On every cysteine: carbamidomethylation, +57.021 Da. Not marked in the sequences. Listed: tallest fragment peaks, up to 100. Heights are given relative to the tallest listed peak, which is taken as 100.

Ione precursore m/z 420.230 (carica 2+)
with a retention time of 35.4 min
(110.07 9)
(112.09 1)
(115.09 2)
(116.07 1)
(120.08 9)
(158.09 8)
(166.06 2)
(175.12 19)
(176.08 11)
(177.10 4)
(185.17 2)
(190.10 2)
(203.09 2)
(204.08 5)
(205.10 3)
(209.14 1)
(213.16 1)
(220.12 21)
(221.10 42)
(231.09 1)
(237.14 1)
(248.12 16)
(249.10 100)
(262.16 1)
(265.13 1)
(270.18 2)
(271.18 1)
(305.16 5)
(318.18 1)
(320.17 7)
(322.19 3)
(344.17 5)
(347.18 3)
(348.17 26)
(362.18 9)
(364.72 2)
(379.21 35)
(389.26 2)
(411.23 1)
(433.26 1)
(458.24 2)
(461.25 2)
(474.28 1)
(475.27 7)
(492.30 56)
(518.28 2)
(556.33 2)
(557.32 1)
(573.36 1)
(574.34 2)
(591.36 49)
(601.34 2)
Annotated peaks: 175.12 is y1, 322.19 is y2, 379.21 is y3, 492.30 is y4, 591.36 is y5, 364.72 is y6++, 249.10 is b2, 348.17 is b3, 461.25 is b4, 518.28 is b5, 158.09 is y1-NH3, 305.16 is y2-NH3, 362.18 is y3-NH3, 474.28 is y4-H2O, 475.27 is y4-NH3, 574.34 is y5-NH3, 231.09 is b2-H2O, 221.10 is a2, 320.17 is a3, 433.26 is a4, 411.23 is precursor-H2O++, 177.10 is internal-GF-CO, 185.17 is internal-VL-CO, 205.10 is internal-GF, 209.14 is internal-HV-CO, 213.16 is internal-VL, 237.14 is internal-HV, 270.18 is internal-VLG, 318.18 is internal-LGF, 110.07 is imm. H, 112.09 is imm. R-NH3, 120.08 is imm. F
Putative IDs:
* [-17.0265]-QHVLGFR (prob. 0.99)
Theoretical neutral mass: 838.4450 Da | Matched intensity: 83% | From protein: Archaemetzincin-1 (AMZ1, Q400G9) | Protein positions: 304-310 | Organism: Homo sapiens

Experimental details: Sample from Homo sapiens. Fragmentation was carried out by HCD.